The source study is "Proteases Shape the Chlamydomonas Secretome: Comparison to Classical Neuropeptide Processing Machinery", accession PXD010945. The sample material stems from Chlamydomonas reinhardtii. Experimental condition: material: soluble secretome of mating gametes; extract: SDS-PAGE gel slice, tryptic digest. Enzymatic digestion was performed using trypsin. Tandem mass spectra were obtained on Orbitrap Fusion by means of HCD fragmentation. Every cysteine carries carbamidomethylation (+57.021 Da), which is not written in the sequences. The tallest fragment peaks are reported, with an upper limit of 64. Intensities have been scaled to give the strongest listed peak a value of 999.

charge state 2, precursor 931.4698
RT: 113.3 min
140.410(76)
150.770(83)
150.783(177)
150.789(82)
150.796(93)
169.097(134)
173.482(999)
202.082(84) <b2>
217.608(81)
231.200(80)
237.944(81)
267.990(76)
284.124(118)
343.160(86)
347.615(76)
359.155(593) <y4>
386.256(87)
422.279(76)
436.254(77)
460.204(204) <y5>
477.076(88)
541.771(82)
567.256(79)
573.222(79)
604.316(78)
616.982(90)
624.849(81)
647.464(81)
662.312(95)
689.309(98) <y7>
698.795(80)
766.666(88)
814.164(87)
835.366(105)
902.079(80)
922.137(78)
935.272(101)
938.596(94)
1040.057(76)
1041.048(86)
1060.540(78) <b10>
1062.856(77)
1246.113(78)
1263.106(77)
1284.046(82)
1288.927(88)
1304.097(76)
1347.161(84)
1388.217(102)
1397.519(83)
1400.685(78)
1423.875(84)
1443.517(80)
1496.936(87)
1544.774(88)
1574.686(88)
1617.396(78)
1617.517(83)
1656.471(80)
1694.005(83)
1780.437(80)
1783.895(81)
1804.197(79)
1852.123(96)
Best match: SNSLNFNVLALTQTPADG
Confidence in the match: very likely, 90%
Mods: none
Molecular formula: C80H128N22O29
Theoretical neutral mass: 1860.9218 Da
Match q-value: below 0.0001
Observed mass: 1860.925 Da
Stretches of unproven order: S1-N2, S3-A10, T12-Q13, P15-G18